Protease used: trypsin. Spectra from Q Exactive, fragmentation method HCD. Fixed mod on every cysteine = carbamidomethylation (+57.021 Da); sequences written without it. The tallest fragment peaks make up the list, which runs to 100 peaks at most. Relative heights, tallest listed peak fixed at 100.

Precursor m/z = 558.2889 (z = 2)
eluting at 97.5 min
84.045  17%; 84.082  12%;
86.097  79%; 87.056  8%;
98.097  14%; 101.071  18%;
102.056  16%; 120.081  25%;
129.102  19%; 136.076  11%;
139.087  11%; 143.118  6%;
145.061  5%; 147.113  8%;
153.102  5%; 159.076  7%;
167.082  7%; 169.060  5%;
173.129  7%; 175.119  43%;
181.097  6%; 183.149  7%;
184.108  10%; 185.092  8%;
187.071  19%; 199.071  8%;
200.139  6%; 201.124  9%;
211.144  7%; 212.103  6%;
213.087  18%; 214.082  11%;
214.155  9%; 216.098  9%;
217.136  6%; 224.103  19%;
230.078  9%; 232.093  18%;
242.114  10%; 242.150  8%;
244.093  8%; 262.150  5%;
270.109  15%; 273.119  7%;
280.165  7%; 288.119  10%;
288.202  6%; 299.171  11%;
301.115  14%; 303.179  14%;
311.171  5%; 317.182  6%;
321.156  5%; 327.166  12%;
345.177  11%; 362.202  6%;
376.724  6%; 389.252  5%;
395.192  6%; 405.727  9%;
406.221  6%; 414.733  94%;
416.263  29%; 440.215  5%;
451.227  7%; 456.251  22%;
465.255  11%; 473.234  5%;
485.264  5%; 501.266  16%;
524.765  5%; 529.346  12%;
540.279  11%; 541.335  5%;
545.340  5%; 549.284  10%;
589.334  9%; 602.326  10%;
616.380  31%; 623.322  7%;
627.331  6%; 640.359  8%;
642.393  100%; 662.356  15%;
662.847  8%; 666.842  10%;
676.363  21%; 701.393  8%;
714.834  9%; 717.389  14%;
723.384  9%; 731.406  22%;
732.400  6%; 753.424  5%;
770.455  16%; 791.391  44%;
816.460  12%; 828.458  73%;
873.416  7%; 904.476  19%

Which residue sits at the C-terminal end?
Arginine, written R.

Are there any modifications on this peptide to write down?
No.

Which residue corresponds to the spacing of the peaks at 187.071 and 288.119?
It works out to 101.048, which fits threonine (T) (residue mass 101.048).

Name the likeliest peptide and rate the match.
EGTPDSILQR (confidence 0.99)

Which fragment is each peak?
imm(E-H2O)	84.05
imm(L/I)	86.10
imm(Q)	101.07
a1	102.06
a2	159.08
b2-H2O	169.06
y1	175.12
b2	187.07
b3-H2O	270.11
b3	288.12
y2	303.18
y7-H2O²⁺	405.73
y7-NH3²⁺	406.22
y7²⁺	414.73
y3	416.26
y8-H2O²⁺	456.25
y8²⁺	465.26
y4	529.35
parent-H2O²⁺	549.28
y5	616.38
y6	731.41
y7	828.46

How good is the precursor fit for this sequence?
Against the calculated m/z of 558.2882, the error is +1.2 ppm.

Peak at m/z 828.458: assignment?
The ion y7 accounts for m/z 828.458: the last 7 residues (PDSILQR), charge 1+.

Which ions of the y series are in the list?
y1, y2, y3, y4, y5, y6, y7 and y8.

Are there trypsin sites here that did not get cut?
None present.